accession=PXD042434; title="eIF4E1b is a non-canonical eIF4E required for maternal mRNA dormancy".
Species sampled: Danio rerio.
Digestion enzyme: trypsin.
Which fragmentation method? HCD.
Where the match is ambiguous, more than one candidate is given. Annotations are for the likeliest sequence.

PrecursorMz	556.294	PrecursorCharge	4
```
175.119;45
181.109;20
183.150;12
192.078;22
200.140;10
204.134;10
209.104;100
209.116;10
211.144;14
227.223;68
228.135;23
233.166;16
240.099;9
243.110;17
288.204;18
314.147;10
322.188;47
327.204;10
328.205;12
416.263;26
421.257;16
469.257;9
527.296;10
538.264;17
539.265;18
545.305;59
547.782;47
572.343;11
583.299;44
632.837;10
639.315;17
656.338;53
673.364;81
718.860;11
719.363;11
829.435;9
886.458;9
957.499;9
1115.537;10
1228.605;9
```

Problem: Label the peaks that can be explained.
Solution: 175.12 (y1) | 288.20 (y2) | 416.26 (y3) | 545.31 (y4) | 673.36 (y5) | 209.10 (b2) | 322.19 (b3) | 421.26 (b4) | 829.44 (b7) | 547.78 (b9²⁺) | 583.30 (b10²⁺) | 632.84 (b11²⁺) | 718.86 (b13²⁺) | 527.30 (y4-H2O) | 656.34 (y5-NH3) | 539.27 (b9-NH3²⁺) | 181.11 (a2) | 719.36 (b13²⁺ isotope)

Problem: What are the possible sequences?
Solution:
- AHIVFNFHQAVDGIQEQLR: 0.99

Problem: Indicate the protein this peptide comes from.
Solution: Adenylosuccinate synthetase (adssl, A0A8M1P7Y0), residues 145 to 163.